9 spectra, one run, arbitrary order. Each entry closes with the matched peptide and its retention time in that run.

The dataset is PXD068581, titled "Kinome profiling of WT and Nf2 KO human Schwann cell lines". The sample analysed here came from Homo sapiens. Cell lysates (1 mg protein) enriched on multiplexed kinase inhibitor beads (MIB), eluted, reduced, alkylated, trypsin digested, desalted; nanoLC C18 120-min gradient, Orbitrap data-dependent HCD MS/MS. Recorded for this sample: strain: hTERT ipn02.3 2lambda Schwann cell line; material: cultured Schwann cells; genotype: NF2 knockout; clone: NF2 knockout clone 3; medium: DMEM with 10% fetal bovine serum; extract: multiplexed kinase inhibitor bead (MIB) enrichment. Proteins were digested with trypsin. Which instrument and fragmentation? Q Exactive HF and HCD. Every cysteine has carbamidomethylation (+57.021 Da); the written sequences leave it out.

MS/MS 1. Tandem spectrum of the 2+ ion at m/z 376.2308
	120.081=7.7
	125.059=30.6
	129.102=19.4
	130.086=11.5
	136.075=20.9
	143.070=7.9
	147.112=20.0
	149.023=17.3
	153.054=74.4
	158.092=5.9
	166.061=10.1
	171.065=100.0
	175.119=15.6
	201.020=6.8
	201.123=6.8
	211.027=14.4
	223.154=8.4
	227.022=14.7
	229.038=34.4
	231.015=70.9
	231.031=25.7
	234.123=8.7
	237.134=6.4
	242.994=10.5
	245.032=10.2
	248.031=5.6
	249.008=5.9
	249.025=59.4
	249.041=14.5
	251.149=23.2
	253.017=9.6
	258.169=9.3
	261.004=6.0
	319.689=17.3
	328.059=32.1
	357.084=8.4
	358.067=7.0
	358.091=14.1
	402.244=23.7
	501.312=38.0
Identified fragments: 501.312 y(5), 402.244 y(4), 251.149 b(2), 319.689 y(6)^2, 175.119 y(1), 223.154 a(2), 158.092 y(1)-NH3
Match: LHVLGGR, good, 95%
tR = 20.9 min

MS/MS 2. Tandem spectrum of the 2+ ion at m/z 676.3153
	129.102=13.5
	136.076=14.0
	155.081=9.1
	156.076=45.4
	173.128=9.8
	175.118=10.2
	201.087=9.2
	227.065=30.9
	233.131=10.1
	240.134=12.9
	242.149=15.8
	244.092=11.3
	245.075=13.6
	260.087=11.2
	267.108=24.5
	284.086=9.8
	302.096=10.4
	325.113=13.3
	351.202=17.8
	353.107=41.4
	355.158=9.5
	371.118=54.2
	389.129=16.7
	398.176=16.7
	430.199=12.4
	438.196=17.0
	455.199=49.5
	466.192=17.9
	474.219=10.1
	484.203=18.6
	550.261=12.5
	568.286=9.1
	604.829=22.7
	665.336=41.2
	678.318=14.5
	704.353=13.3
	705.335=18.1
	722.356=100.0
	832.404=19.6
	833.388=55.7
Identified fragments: 722.356 y(7), 833.388 y(8)-NH3, 371.118 b(4)-H2O, 455.199 y(4), 156.076 y(1), 665.336 y(6), 227.065 b(2)-H2O, 267.108 y(2)-NH3, 484.203 b(5)-H2O, 705.335 y(7)-NH3, 398.176 y(3), 389.129 b(4), 242.149 int(LQ), 245.075 b(2), 260.087 int(DGS), 302.096 b(3), 284.086 b(3)-H2O, 155.081 int(GP), 568.286 y(5)
Match: EDGSLQGPIGNQH, firm, 99%
tR = 41.8 min

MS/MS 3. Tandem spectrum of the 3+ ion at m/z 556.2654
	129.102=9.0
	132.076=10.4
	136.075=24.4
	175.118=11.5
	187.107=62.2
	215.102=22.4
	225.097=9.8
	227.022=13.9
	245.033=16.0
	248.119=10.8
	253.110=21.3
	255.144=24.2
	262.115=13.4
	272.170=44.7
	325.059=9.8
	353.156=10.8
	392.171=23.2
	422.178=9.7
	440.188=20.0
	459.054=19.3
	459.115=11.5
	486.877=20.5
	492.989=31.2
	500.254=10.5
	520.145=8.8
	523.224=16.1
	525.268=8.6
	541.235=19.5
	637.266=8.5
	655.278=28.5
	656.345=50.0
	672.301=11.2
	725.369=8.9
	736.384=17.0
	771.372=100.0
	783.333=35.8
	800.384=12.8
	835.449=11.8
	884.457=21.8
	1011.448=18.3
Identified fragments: 771.372 y(7), 187.107 int(DV-CO), 656.345 y(6), 272.170 y(2), 783.333 b(7), 655.278 b(6), 255.144 y(2)-NH3, 392.171 b(7)^2, 215.102 int(DV), 884.457 y(8), 440.188 b(4), 541.235 b(5), 1011.448 b(9), 523.224 b(5)-H2O, 262.115 b(5)-H2O^2, 175.118 y(1), 353.156 b(3), 500.254 y(4), 225.097 b(2), 422.178 b(4)-H2O, 637.266 b(6)-H2O
Match: HSQSTNQLDVGNNPR, firm, 99%
tR = 23.5 min

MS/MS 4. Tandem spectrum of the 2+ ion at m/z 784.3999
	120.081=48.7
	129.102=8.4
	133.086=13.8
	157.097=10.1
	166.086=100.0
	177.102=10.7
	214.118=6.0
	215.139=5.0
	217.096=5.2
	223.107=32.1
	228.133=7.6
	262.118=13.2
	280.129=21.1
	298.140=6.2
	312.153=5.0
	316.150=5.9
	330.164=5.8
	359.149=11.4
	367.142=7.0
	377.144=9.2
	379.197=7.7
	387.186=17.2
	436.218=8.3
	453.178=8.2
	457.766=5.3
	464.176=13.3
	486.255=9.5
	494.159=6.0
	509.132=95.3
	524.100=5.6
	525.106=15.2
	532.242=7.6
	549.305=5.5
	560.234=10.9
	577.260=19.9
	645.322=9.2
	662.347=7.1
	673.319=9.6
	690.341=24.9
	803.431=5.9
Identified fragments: 166.086 y(1), 120.081 imm(F), 223.107 y(2), 690.341 b(6), 280.129 y(3), 577.260 b(5), 387.186 int(DTLG), 464.176 int(SDFN), 262.118 y(3)-H2O, 560.234 b(5)-NH3, 157.097 int(GV), 673.319 b(6)-NH3, 377.144 int(DFN), 129.102 int(GV-CO), 436.218 y(5), 379.197 y(4), 228.133 int(NI), 662.347 a(6), 298.140 b(3)-H2O, 214.118 int(GVG), 316.150 b(3), 803.431 b(7), 330.164 int(IDT), 549.305 y(6), 312.153 int(IDT-H2O), 215.139 int(TL)
Match: LSDFNIIDTLGVGGF, firm, 99%
tR = 128.1 min

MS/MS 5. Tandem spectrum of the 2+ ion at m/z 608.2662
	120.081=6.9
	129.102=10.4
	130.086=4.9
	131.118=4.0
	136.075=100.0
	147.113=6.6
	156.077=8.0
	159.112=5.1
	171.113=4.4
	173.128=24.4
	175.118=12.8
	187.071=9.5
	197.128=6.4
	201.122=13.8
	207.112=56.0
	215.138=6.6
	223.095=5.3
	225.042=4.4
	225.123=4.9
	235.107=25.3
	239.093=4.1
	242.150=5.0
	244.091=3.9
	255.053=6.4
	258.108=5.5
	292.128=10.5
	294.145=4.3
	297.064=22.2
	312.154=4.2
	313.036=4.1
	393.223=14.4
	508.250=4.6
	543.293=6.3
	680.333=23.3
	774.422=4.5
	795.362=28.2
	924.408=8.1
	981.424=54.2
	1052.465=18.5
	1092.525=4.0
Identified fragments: 136.075 imm(Y), 207.112 a(2), 981.424 y(9), 795.362 y(7), 235.107 b(2), 680.333 y(6), 1052.465 y(10), 393.223 y(3), 175.118 y(1), 292.128 b(3), 187.071 int(GE), 924.408 y(8), 120.081 imm(F), 258.108 int(AGE), 508.250 y(4)
Match: YAGEDATDAFR, firm, 99%
tR = 51.6 min

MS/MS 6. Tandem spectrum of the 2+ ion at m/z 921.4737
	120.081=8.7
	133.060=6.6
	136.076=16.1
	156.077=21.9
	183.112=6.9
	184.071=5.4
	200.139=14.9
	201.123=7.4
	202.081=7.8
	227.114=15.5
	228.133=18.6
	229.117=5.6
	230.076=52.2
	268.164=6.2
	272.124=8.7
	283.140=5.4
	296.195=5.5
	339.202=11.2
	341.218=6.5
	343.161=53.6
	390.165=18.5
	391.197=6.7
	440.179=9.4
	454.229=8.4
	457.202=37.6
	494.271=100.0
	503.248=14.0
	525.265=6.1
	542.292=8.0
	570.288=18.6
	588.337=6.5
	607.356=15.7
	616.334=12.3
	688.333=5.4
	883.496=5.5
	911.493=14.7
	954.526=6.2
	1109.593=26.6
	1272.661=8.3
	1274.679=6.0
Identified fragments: 494.271 y(5), 343.161 b(3), 230.076 b(2), 457.202 b(4), 1109.593 y(10), 156.077 y(1), 570.288 b(5), 228.133 int(IN), 390.165 int(YPE), 136.076 imm(Y), 607.356 y(6), 227.114 y(2), 200.139 int(IN-CO), 503.248 int(IYPE), 616.334 int(PEYIL), 339.202 int(PGIA), 440.179 b(4)-NH3, 1272.661 y(11), 542.292 a(5), 202.081 a(2), 201.123 int(DI-CO), 391.197 int(NIY), 341.218 int(INI), 268.164 int(LPG), 229.117 int(DI), 883.496 y(8)
Match: NDINIYPEYILPGIAH, firm, 99%
tR = 115.3 min

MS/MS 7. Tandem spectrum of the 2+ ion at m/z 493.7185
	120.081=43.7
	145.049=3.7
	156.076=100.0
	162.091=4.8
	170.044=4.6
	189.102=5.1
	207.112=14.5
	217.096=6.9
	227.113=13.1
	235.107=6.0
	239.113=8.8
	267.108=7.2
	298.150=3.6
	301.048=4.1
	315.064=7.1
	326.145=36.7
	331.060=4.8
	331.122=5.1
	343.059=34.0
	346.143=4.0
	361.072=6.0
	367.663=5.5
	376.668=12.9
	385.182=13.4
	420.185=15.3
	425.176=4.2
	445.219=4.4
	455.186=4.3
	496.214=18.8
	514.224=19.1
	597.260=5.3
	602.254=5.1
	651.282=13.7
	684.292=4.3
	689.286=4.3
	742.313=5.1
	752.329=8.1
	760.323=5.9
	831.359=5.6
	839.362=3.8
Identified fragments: 156.076 y(1), 120.081 imm(F), 326.145 y(6)^2, 514.224 y(5), 496.214 y(5)-H2O, 420.185 y(8)^2, 207.112 a(2), 651.282 y(6), 385.182 y(4), 227.113 y(2), 376.668 y(7)^2, 239.113 int(TH), 752.329 y(7), 267.108 int(HE), 217.096 b(2)-H2O, 235.107 b(2), 760.323 b(7), 831.359 b(8), 367.663 y(7)-H2O^2, 602.254 b(5), 742.313 b(7)-H2O, 455.186 int(STHE), 689.286 b(6), 425.176 int(HESA), 839.362 y(8), 298.150 y(3)
Match: FSTHESAAH, firm, 99%
tR = 7.0 min

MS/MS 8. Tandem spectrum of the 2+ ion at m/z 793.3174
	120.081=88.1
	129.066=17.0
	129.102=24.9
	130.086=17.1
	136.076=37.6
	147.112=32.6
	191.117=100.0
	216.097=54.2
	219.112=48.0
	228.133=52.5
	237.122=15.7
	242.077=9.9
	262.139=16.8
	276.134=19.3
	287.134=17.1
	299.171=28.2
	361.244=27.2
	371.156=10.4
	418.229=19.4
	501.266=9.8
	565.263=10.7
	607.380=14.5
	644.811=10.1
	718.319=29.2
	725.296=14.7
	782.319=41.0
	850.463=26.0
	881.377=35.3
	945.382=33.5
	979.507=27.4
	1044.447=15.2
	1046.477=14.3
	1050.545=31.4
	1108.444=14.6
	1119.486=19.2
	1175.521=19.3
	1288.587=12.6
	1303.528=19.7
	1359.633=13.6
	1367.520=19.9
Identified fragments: 191.117 a(2), 120.081 imm(F), 219.112 b(2), 782.319 y(7), 136.076 imm(Y), 881.377 y(8)-CH4SO, 945.382 y(8), 147.112 y(1), 718.319 y(7)-CH4SO, 129.102 y(1)-H2O, 1367.520 y(12), 1303.528 y(12)-CH4SO, 418.229 y(4), 276.134 b(3), 130.086 y(1)-NH3, 262.139 y(2), 1044.447 y(9)-CH4SO, 725.296 y(6), 1108.444 y(9), 565.263 y(5), 501.266 y(5)-CH4SO
Match: AFGSDYYGCM(+15.99)GVDK, firm, 99%
tR = 56.4 min

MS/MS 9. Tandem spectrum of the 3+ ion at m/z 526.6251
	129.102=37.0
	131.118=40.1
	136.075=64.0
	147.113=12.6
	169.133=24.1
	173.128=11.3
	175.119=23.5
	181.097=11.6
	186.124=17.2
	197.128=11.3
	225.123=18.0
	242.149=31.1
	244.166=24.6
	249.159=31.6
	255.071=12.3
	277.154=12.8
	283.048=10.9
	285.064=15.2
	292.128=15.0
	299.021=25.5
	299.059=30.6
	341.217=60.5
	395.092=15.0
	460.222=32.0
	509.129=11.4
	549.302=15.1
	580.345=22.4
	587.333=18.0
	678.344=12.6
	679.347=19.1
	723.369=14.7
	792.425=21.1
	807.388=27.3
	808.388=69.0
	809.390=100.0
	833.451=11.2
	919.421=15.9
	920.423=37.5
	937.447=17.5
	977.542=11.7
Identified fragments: 136.075 imm(Y), 341.217 y(3), 129.102 y(1)-H2O, 249.159 a(2), 242.149 y(5)^2, 244.166 y(2), 580.345 y(6), 792.425 y(8), 587.333 y(12)^2, 277.154 b(2), 147.113 y(1), 678.344 y(7)-NH3, 977.542 y(10)
Match: IYQPVGKPDPAAPPK, firm, 99%
tR = 41.0 min